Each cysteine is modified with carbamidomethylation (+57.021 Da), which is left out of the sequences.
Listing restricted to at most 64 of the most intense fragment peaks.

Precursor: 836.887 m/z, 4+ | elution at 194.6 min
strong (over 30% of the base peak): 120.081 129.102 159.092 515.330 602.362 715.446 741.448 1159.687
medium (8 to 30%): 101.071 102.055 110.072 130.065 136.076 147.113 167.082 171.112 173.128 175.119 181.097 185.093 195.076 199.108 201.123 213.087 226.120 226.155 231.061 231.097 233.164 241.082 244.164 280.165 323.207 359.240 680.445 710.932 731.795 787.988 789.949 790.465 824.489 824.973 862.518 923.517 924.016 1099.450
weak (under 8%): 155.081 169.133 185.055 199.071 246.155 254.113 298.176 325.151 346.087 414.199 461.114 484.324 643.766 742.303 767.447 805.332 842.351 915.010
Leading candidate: EEKDKDDQEWES[Phospho]PS[Phospho]PPKPTVFISGVIAR
Confidence: 0.90
Elemental formula: C141H220N36O54P2 | Matched intensity: 61% | Bond coverage: 9 of 27 | Source protein: Death-associated protein 1 (DAP, P51397) | Position in protein: 38-65 | Stretches of unproven order: E1-S14, P15-K17, P18-V20, G24-V25
Fragment ions: 101.071 = immonium Q, 102.055 = a1, 120.081 = immonium F, 159.092 = immonium W, 171.112 = internal-PT-CO, 173.128 = internal-TV-CO, 175.119 = y1, 181.097 = internal-PT-H2O, 185.093 = b3-H2O²⁺, 199.108 = internal-PT, 201.123 = internal-TV, 226.155 = internal-PK, 231.061 = internal-DD, 231.097 = a2, 241.082 = b2-H2O, 246.155 = y2, 280.165 = internal-PTV-H2O, 298.176 = internal-PTV, 323.207 = internal-PPK, 359.240 = y3, 515.330 = y5, 602.362 = y6, 643.766 = b10-NH3²⁺, 715.446 = y7, 741.448 = y14²⁺, 824.489 = y16-H3PO4²⁺, 842.351 = b7-H2O, 862.518 = y8, 1099.450 = b9-H2O, 1159.687 = y11

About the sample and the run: The sample material stems from Homo sapiens. Recorded for this sample: health: multiple myeloma; strain: AMO-1; extract: phosphopeptide enrichment (Fe3+-IMAC). Proteolysis was carried out with trypsin. MS/MS on Q Exactive Plus, fragmentation by HCD.